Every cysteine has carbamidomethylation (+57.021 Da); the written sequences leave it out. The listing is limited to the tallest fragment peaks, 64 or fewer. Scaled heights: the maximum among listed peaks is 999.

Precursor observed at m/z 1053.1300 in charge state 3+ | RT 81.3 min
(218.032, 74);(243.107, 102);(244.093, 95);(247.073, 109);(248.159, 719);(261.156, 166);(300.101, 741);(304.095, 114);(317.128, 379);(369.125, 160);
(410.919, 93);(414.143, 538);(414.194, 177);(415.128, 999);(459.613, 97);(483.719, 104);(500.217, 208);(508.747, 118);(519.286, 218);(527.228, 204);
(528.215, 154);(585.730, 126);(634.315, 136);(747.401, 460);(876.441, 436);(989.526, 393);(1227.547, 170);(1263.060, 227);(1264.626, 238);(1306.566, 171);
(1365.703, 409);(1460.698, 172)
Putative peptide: QGMDLSANQDEETDQETFQLEIDRDTK picked at isotope +1 (likely); Q(+0.98)GMDLSANQDEETDQETFQLEIDRDTK (unlikely)
Deamidation and a 13C precursor both add about 1 Da.
Taxon: Homo sapiens
Fragment ions for the leading candidate:
| m/z | ion |
|---|---|
| 243.107 | int. NQ |
| 244.093 | int. QD |
| 247.073 | int. MD |
| 248.159 | y2 |
| 300.101 | b3-NH3 |
| 304.095 | int. GMD |
| 317.128 | b3 |
| 414.143 | b4-H2O |
| 415.128 | b4-NH3 |
| 519.286 | y4 |
| 527.228 | b5-H2O |
| 528.215 | b5-NH3 |
| 634.315 | y5 |
| 747.401 | y6 |
| 876.441 | y7 |
| 989.526 | y8 |
| 1227.547 | y20^2 |
| 1263.060 | y21^2 |
| 1306.566 | y22^2 |
| 1365.703 | y11 |

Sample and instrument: Taxonomy: Homo sapiens. Experimental condition: material: cultured cells; fraction: HILIC fraction 13. The protease used was trypsin. MS/MS fragmentation: HCD.